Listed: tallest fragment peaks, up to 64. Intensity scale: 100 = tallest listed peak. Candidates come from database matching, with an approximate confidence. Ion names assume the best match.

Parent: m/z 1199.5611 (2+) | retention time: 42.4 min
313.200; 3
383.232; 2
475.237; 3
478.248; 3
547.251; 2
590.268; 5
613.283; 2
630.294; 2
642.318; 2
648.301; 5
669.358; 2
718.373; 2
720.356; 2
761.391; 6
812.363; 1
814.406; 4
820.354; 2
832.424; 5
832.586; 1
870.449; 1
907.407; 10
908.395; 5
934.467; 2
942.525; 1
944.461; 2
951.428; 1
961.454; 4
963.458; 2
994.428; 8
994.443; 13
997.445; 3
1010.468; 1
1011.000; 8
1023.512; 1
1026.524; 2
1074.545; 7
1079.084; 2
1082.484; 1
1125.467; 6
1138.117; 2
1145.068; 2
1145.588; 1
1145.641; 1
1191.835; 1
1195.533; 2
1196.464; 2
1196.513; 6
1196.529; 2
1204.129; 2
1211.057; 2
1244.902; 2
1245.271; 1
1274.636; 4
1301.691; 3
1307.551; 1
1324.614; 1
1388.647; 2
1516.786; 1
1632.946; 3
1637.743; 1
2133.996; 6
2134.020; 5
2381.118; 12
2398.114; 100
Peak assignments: 383.232 internal-PATL, 475.237 y3, 547.251 b5, 590.268 y4, 630.294 b6-H2O, 648.301 b6, 761.391 b7, 814.406 b8-H2O, 832.424 b8, 907.407 y7, 961.454 b9, 994.443 y8, 1010.468 y18²⁺, 1074.545 b10, 1125.467 y9, 1196.513 y10, 1307.551 y11-NH3, 1637.743 y14, 2133.996 y19, 2398.114 p
Interpretation: TYNPATLAELQAMSPGYDWNR (almost certain, 99%)
Calculated monoisotopic mass: 2397.1059 Da
Precursor mass error: +0.7 ppm
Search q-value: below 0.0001
From protein: Zinc metalloprotease (CCNA_03619, A0A0H3CCN8)
Position in protein: 277-297

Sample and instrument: Species sampled: Caulobacter vibrioides NA1000. The sample: strain: NA1000; material: whole cells. Cleavage enzyme: trypsin. Instrument used: timsTOF Pro.